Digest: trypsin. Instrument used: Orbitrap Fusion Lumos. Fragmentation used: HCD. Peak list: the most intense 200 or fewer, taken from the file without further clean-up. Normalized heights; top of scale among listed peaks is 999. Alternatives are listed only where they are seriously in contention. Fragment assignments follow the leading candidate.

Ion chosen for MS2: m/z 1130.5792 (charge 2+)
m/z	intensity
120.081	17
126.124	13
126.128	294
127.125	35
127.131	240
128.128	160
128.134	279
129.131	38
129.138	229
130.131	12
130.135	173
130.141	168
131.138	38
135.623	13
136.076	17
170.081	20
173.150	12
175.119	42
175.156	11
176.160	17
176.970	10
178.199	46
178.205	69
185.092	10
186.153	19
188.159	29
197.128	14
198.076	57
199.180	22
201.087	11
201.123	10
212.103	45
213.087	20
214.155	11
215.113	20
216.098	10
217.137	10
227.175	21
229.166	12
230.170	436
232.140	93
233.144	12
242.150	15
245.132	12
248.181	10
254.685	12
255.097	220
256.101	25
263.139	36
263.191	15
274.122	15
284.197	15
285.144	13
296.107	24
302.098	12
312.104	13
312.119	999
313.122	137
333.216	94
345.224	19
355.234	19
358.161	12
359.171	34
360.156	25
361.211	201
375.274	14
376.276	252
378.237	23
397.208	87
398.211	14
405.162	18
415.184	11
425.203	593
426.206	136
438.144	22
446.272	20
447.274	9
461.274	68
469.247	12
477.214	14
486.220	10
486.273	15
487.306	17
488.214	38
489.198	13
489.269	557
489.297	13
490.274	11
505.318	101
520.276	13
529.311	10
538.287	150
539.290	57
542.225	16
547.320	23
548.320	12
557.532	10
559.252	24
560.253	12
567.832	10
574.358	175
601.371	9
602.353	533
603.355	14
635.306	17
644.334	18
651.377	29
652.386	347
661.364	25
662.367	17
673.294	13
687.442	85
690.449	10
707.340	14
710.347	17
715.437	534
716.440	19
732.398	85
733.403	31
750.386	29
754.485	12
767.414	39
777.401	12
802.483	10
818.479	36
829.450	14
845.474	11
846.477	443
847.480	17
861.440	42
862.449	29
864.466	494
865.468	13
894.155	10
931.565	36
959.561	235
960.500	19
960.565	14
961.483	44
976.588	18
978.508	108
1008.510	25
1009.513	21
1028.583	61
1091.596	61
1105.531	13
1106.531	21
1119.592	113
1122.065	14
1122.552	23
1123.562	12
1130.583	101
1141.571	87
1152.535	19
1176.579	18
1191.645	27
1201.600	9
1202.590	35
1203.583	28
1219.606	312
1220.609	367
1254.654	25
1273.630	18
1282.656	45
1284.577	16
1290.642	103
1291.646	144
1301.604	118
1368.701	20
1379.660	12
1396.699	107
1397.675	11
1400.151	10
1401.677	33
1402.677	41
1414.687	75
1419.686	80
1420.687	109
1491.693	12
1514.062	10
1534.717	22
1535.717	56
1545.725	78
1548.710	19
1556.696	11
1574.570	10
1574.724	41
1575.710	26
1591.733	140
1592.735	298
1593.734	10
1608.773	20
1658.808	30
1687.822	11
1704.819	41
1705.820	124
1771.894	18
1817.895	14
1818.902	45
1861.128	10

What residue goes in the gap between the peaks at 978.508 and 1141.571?
The residue matching the gap of 163.063 is tyrosine (Y), residue mass 163.063.

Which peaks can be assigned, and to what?
- Imm-F, 120.081
- tag reporter, 126.124
- tag reporter, 126.128
- tag reporter, 127.125
- tag reporter, 127.131
- tag reporter, 128.128
- tag reporter, 128.134
- tag reporter, 129.131
- tag reporter, 129.138
- tag reporter, 130.131
- tag reporter, 130.135
- tag reporter, 130.141
- tag reporter, 131.138
- Imm-Y, 136.076
- internal PD-CO, 185.092
- internal LI-CO, 199.180
- internal NP, 212.103
- internal PD, 213.087
- internal QL-CO, 214.155
- internal IM-CO, 217.137
- internal LI, 227.175
- tag ion, 230.170
- internal QL, 242.150
- internal IM, 245.132
- internal LC[Carbamidomethyl], 274.122
- a1, 333.216
- internal QLI, 355.234
- internal PDF, 360.156
- b1, 361.211
- y1, 376.276
- internal MLC[Carbamidomethyl], 405.162
- internal C[Carbamidomethyl]YN, 438.144
- a2, 461.274
- internal QLIM, 486.273
- y2-H2O, 487.306
- internal PDFE, 489.198
- b2, 489.269
- b2 M+1, 490.274
- y2, 505.318
- a3, 574.358
- b3, 602.353
- b3 M+1, 603.355
- y3, 652.386
- a4, 687.442
- b4, 715.437
- b4 M+1, 716.440
- y4-NH3, 750.386
- y4, 767.414
- a5, 818.479
- b5-NH3, 829.450
- b5, 846.477
- b5 M+1, 847.480
- y5, 864.466
- y5 M+1, 865.468
- a6, 931.565
- b6, 959.561
- y6-H2O, 960.500
- b6 M+1, 960.565
- y6-NH3, 961.483
- y6, 978.508
- a7, 1091.596
- b7, 1119.592
- precursor-NH3^2+, 1122.065
- precursor^2+, 1130.583
- y7, 1141.571
- a8, 1254.654
- b8, 1282.656
- y8-NH3, 1284.577
- y8, 1301.604
- a9, 1368.701
- b9-NH3, 1379.660
- b9, 1396.699
- y9, 1414.687
- y10, 1545.725
- b11, 1608.773
- y11, 1658.808
- y12, 1771.894

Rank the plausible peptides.
[TMT6plex]-MQLIMLC[Carbamidomethyl]YNPDFEK[TMT6plex]
Posterior probability: 99%

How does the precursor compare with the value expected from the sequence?
Referenced to the computed m/z of 1130.5827, the error is -3.1 ppm.

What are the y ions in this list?
y1, y2, y3, y4, y5, y6, y7, y8, y9, y10, y11 and y12.

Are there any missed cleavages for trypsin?
There are none.

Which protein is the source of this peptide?
Glutathione S-transferase Mu 1 (Gstm1, P10649), residues 109 to 122.